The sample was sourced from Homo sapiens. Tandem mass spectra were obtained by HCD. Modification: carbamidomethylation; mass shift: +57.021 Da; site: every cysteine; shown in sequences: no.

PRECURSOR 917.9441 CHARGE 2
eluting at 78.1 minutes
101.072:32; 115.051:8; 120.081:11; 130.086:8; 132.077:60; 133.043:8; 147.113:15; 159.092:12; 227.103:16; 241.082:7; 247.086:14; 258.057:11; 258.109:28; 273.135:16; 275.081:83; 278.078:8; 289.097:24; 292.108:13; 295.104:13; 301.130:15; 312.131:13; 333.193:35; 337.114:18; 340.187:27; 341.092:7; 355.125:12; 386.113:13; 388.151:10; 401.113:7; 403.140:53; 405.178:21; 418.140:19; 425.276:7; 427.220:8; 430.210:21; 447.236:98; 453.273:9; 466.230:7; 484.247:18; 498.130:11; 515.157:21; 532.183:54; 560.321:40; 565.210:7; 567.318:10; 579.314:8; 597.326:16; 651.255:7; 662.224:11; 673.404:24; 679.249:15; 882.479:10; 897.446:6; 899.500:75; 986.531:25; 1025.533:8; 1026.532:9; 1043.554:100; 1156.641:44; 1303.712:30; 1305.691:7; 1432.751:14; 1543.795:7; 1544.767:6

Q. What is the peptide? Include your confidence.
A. NCQEFLGSPELINWK (99%)

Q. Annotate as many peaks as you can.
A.
147.113  y1
333.193  y2
447.236  y3
560.321  y4
673.404  y5
899.500  y7
986.531  y8
1043.554  y9
1156.641  y10
1303.712  y11
1432.751  y12
275.081  b2
403.140  b3
532.183  b4
679.249  b5
130.086  y1-17
430.210  y3-17
882.479  y7-17
1026.532  y9-17
1543.795  y13-17
258.057  b2-17
386.113  b3-17
515.157  b4-17
662.224  b5-17
247.086  a2
651.255  a5
227.103  internal PE
258.109  internal QE
273.135  internal NW-28
289.097  internal CQ
301.130  internal NW
340.187  internal PEL
405.178  internal QEF
418.140  internal CQE
427.220  internal SPEL
453.273  internal PELI
565.210  internal CQEF
567.318  internal PELIN
101.072  imm. Q
120.081  imm. F
133.043  imm. C(cam)
159.092  imm. W